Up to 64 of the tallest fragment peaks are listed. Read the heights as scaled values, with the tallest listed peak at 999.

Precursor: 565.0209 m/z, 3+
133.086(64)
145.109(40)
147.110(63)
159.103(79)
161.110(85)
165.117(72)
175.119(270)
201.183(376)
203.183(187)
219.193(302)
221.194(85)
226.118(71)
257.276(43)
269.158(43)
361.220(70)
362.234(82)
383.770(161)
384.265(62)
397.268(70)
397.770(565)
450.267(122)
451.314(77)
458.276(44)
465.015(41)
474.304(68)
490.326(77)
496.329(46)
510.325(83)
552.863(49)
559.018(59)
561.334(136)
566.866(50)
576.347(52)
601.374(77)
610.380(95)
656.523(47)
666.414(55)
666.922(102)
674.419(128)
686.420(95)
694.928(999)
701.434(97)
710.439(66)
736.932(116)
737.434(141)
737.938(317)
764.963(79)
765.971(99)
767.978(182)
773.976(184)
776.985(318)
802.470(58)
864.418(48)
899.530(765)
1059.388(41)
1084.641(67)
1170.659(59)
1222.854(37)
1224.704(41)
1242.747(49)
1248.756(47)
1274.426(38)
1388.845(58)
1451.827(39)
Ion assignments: 175.12: y1 +R, 361.22: y3 +SV, 474.30: y4 +I, 561.33: y5 +S, 674.42: y6 +L, 802.47: y7 +Q, 899.53: y8 +P, 450.27: y8^2+, 666.41: y9^2+ +K[+304.2054], 362.23: b1 +[+304.2054]-G, 397.77: b2^2+ +K[+304.2054], 510.33: b4^2+ +PQ, 566.87: b5^2+ +L, 610.38: b6^2+ +S, 666.92: b7^2+ +I, 710.44: b8^2+ +S, 601.37: b6-H2O^2+, 701.43: b8-H2O^2+, 559.02: prec-H2O^3+
Assignment: [+304.2054]-GK[+304.2054]PQLSISVR (confidence 0.99)
Calculated mass: 1692.0508 Da

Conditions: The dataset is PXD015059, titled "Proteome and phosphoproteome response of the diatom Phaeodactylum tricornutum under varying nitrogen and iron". The sample was taken from Phaeodactylum tricornutum. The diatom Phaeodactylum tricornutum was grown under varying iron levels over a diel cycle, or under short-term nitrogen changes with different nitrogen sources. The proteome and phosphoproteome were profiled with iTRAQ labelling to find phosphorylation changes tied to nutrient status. Sample details: material: cells; fraction: fraction 4. Instrument for these spectra: LTQ Orbitrap Velos.